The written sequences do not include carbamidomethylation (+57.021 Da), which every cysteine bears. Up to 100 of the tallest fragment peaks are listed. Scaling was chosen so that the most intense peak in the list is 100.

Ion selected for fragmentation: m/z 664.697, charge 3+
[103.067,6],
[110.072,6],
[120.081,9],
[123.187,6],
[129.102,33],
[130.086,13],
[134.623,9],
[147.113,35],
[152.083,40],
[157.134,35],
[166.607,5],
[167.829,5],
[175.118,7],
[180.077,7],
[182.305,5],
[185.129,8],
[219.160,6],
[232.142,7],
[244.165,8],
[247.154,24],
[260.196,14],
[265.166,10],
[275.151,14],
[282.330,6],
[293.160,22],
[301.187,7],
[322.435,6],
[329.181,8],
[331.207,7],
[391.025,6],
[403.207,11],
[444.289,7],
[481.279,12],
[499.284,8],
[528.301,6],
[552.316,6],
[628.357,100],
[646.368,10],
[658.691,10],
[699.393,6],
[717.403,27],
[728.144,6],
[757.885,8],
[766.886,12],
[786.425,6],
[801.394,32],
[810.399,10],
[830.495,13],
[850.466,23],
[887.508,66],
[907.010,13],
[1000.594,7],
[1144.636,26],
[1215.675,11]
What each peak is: 147.11 y_1; 260.20 y_2; 786.43 y_14^2; 850.47 y_15^2; 907.01 y_16^2; 180.08 b_1; 293.16 b_2; 766.89 b_13^2; 810.40 b_14^2; 129.10 y_1-18; 130.09 y_1-17; 275.15 b_2-18; 403.21 b_3-18; 757.89 b_13-18^2; 801.39 b_14-18^2; 152.08 a_1; 265.17 a_2; 658.69 prec-18^3; 110.07 immonium H
Ranking:
- (+42.01)-HLQLAIRGDEELDSLIK (40%)
- something else (60%)
Neutral mass: 1991.069 Da

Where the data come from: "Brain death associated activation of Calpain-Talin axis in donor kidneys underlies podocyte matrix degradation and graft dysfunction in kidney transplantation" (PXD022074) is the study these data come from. The sample analysed here came from Homo sapiens. The sample: run type: fraction series; material: kidney cortex biopsy, pooled; fraction: gel slice 22. Peptides were produced with trypsin as the protease. The mass spectrometer was Q Exactive HF.